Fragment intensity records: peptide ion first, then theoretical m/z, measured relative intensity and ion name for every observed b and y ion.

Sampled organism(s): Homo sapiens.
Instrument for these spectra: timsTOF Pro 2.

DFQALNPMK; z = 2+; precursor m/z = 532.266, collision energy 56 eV
263.1026	35	b2
278.1533	43	y2
375.2061	100	y3
391.1612	42	b3
462.1983	32	b4
489.2490	55	y4
602.3331	53	y5
673.3702	11	y6
689.3253	20	b6
801.4287	33	y7

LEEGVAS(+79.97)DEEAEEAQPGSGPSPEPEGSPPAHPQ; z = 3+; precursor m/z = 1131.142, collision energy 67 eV
243.1339	21	b2
244.1292	36	y2
372.1765	10	b3
381.1881	19	y3
429.1980	33	b4
452.2252	25	y4
508.7434	55	y10²⁺
528.2664	22	b5
549.2780	27	y5
573.2647	22	y11²⁺
599.3035	23	b6
621.7911	81	y12²⁺
646.3307	62	y6
665.3071	20	y13²⁺
713.8335	30	y14²⁺
733.3628	28	y7
742.3442	23	y15²⁺
766.3019	24	b7
785.8602	25	y16²⁺
790.3842	18	y8
814.3710	23	y17²⁺
862.8973	100	y18²⁺
881.3288	15	b8
919.4268	12	y9
926.9266	30	y19²⁺
962.4452	20	y20²⁺
1016.4796	26	y10
1026.9666	32	y21²⁺
1091.4878	24	y22²⁺
1127.0063	13	y23²⁺
1139.4141	34	b10
1145.5222	11	y11
1210.4512	8	b11
1242.5750	31	y12
1329.6069	22	y13
1339.4938	18	b12
1426.6598	17	y14
1432.5802	18	y28²⁺
1468.5363	5	b13
1483.6812	17	y15
1539.5734	13	b14
1570.7133	18	y16
1627.7347	11	y17
1667.6320	31	b15
1724.7875	7	y18
1821.7062	15	b17
1908.7383	12	b18
1965.7598	7	b19

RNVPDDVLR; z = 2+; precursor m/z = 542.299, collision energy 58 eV
175.1190	23	y1
288.2030	16	y2
370.2197	8	b3
387.2714	100	y3
467.2725	8	b4
502.2984	64	y4
582.2994	22	b5
697.3264	18	b6
714.3781	7	y6
796.3948	6	b7
813.4465	8	y7
909.4789	10	b8
927.4894	32	y8

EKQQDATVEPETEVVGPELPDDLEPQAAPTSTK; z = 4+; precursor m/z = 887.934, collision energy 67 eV
267.1501	79	y5²⁺
335.1925	91	y3
386.2034	15	b3
436.2402	49	y4
450.7429	99	y9²⁺
515.2642	41	y10²⁺
533.2930	94	y5
604.3301	50	y6
629.2889	85	b5
675.3672	11	y7
700.3260	35	b6
792.8730	100	b14²⁺
801.3737	92	b7
803.4258	71	y8
900.4421	12	b8
900.4785	40	y9
1029.4847	35	b9
1029.5211	48	y10
1142.6052	32	y11
1372.6591	25	y13
1469.7118	29	y14
1584.7388	11	b14
1683.8071	27	b15
1740.8286	25	b16
1966.9240	11	b18

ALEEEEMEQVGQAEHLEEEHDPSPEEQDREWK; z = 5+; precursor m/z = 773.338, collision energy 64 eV
185.1284	35	b2
314.1711	67	b3
333.1921	53	y2
443.2137	70	b4
462.2347	34	y3
560.2569	56	y8²⁺
572.2562	40	b5
608.7833	67	y9²⁺
618.3358	69	y4
652.2993	46	y10²⁺
700.8257	69	y11²⁺
701.2988	60	b6
733.3628	35	y5
758.3392	56	y12²⁺
826.8686	53	y13²⁺
832.3393	27	b7
861.4213	7	y6
891.3899	34	y14²⁺
912.4094	6	b16²⁺
955.9112	68	y15²⁺
961.3819	31	b8
990.4639	100	y7
1020.4325	48	y16²⁺
1041.4520	6	b18²⁺
1076.9745	43	y17²⁺
1089.4404	26	b9
1119.5065	42	y8
1145.5040	34	y18²⁺
1188.5089	33	b10
1210.0253	25	y19²⁺
1216.5593	86	y9
1232.0162	8	b21²⁺
1245.5438	53	y20²⁺
1303.5913	38	y10
1324.0587	6	b23²⁺
1338.0839	44	y22²⁺
1372.5851	14	b24²⁺
1387.6180	32	y23²⁺
1400.6440	32	y11
1451.6473	21	y24²⁺
1515.6710	26	y12
1516.1687	51	y25²⁺
1573.6687	8	b14
1781.7726	8	y14
1910.8152	7	y15

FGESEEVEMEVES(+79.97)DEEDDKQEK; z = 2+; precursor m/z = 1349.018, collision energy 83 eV
205.0972	58	b2
276.1554	88	y2
334.1397	70	b3
404.2140	43	y3
421.1718	59	b4
532.3090	100	y4
550.2144	40	b5
647.3359	72	y5
679.2570	62	b6
762.3629	24	y6
778.3254	19	b7
891.4054	50	y7
907.3680	60	b8
1020.4480	61	y8
1135.4750	54	y9
1266.5194	21	b11
1302.4733	10	y10
1530.5844	45	y12

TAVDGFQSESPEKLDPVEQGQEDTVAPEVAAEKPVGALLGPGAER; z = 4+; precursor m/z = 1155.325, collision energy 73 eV
387.1874	48	b4
444.2089	42	b5
529.2729	85	y5
568.8248	100	y12²⁺
586.2944	35	y6
591.2773	58	b6
699.3784	45	y7
719.3359	28	b7
768.4307	39	y16²⁺
806.3679	73	b8
812.4625	41	y8
883.4996	35	y9
900.9362	48	b17²⁺
931.0125	18	y19²⁺
935.4105	39	b9
966.5311	46	y20²⁺
1016.0653	17	y21²⁺
1022.4425	20	b10
1029.4867	92	b19²⁺
1066.5891	87	y22²⁺
1122.0267	41	b21²⁺
1136.6422	72	y12
1252.6532	55	y25²⁺
1264.7372	44	y13
1281.1639	39	y26²⁺
1345.1932	38	y27²⁺
1409.7145	47	y28²⁺
1464.8169	44	y15
1489.7169	28	b14
1492.6858	33	b28²⁺
1604.7439	23	b15
1677.7784	36	b32²⁺
1861.0178	21	y19
1932.0549	32	y20

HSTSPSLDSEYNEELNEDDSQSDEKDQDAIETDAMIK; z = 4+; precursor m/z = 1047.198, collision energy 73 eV
225.0982	44	b2
260.1969	12	y2
299.1350	29	b6²⁺
326.1459	36	b3
355.6770	32	b7²⁺
391.2374	76	y3
404.1995	19	y7²⁺
413.1779	78	b4
413.1905	45	b8²⁺
456.7065	11	b9²⁺
462.2745	37	y4
521.2278	39	b10²⁺
577.3014	34	y5
597.2627	47	b6
602.7595	73	b11²⁺
659.7809	40	b12²⁺
675.3163	35	y12²⁺
678.3491	45	y6
710.3468	51	b7
724.3022	100	b13²⁺
739.3638	41	y13²⁺
788.8235	37	b14²⁺
807.3917	45	y7
825.3737	49	b8
845.3655	23	b15²⁺
861.3986	27	y15²⁺
902.3870	14	b16²⁺
904.9146	37	y16²⁺
912.4058	42	b9
920.4758	22	y8
966.9083	29	b17²⁺
968.9438	21	y17²⁺
991.5129	24	y9
1012.4598	28	y18²⁺
1024.4218	25	b18²⁺
1041.4484	74	b10
1106.5398	34	y10
1127.4868	49	y20²⁺
1189.4806	25	b21²⁺
1192.0081	29	y21²⁺
1204.5117	30	b11
1234.5984	11	y11
1249.0295	6	y22²⁺
1290.5100	12	b23²⁺
1305.5717	57	y23²⁺
1318.5546	29	b12
1349.6254	6	y12
1370.0929	21	y24²⁺
1434.6141	22	y25²⁺
1447.5972	13	b13
1476.5923	36	b26²⁺
1491.6356	34	y26²⁺
1573.1674	13	y27²⁺
1576.6398	32	b14
1606.7629	10	y14
1689.7239	18	b15
1803.7667	6	b16
1808.8219	25	y16

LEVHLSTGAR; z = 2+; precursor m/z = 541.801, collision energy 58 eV
175.1190	67	y1
243.1339	37	b2
303.1775	60	y3
404.2252	65	y4
479.2613	36	b4
491.2572	100	y5
592.3453	23	b5
604.3413	50	y6
679.3774	23	b6
780.4250	39	b7
837.4465	25	b8
840.4686	59	y8
908.4836	13	b9
969.5112	37	y9

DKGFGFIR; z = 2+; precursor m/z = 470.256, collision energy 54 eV
175.1190	10	y1
244.1292	4	b2
288.2030	11	y2
301.1506	10	b3
435.2714	8	y3
492.2929	35	y4
639.3613	22	y5
696.3828	100	y6
824.4777	3	y7